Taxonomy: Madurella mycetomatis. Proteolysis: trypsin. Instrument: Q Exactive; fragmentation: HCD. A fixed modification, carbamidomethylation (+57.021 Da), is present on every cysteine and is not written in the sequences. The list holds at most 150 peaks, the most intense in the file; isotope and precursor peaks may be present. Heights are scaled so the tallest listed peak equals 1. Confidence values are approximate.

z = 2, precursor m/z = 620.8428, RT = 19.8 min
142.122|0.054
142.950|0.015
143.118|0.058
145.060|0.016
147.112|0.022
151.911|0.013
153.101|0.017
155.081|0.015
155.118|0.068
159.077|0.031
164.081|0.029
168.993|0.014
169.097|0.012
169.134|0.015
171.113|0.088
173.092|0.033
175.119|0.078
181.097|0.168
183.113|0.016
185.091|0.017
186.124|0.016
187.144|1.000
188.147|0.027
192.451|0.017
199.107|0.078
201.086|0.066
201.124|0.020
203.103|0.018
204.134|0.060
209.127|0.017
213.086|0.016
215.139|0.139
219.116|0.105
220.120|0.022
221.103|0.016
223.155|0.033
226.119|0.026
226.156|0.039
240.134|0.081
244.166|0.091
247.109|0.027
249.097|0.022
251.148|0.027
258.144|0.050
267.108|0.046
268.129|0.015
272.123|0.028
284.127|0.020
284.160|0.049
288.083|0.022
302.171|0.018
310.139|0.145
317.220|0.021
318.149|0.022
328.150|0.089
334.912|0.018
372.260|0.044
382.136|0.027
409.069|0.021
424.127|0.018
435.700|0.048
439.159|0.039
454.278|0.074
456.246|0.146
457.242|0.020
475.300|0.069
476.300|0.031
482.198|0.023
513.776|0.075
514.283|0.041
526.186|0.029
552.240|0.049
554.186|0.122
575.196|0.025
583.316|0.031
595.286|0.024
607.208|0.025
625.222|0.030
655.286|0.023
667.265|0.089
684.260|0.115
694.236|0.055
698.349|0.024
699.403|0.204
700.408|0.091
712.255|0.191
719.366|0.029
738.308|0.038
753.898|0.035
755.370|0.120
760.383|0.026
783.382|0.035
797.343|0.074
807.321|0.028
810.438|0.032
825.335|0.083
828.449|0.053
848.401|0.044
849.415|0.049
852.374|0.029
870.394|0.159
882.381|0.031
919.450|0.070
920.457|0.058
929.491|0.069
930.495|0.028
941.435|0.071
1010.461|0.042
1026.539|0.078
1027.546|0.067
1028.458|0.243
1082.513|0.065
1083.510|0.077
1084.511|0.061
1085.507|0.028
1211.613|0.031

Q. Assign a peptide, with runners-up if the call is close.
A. TLPTEPTEKPK
Reliability: confident

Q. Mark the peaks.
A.
187.144,a2
699.403,y6
456.246,y8-H2O(2+)
310.139,int PTE-H2O
215.139,b2
244.166,y2
700.408,y6 isotope
328.150,int PTE
1026.539,y9
513.776,y9(2+)
929.491,y8
1027.546,y9 isotope
828.449,y7
372.260,y3
226.156,y2-H2O
810.438,y7-H2O
930.495,y8 isotope
188.147,a2 isotope
147.112,y1

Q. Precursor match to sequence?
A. Referenced to the computed m/z of 620.8428, the error is 0.0 ppm.

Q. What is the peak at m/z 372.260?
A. m/z 372.260 represents y3, namely the last 3 residues (KPK), charge 1+.